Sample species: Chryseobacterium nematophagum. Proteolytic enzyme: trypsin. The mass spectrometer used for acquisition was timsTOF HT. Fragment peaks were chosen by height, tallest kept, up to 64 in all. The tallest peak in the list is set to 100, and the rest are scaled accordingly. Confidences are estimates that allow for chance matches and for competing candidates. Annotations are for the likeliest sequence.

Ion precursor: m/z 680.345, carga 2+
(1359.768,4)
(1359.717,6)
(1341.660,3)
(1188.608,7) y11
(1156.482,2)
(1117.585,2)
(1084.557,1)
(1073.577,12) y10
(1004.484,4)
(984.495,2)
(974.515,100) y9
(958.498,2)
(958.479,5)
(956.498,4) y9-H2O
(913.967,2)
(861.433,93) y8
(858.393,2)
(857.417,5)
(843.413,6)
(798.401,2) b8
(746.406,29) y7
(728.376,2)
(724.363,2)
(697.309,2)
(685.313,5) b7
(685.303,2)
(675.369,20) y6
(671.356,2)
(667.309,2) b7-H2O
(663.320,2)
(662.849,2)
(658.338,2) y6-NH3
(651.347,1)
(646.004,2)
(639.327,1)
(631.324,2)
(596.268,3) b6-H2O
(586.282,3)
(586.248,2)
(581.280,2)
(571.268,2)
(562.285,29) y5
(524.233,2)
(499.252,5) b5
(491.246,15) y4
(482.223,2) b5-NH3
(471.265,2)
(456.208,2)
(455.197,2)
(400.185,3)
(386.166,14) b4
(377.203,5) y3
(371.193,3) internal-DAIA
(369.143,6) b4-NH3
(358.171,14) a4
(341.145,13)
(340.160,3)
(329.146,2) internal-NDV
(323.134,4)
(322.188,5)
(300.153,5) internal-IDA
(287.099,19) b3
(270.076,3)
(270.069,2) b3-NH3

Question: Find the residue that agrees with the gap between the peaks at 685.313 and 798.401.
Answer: The residue matching the gap of 113.088 is leucine or isoleucine (L/I), residue mass 113.084.

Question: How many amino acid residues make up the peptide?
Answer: Its length is 13 residues.

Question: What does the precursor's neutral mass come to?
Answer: Subtract 1.00728 from the m/z and multiply the result by 2: 1358.675 Da.

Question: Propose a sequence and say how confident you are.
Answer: GNDVIDAIANTEK
Reliability: 0.99
Lower-ranked matches: -

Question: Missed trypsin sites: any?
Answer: No site was missed.

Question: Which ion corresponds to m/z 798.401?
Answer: You are looking at b8 at m/z 798.401, which corresponds to the first 8 residues (GNDVIDAI), charge 1+.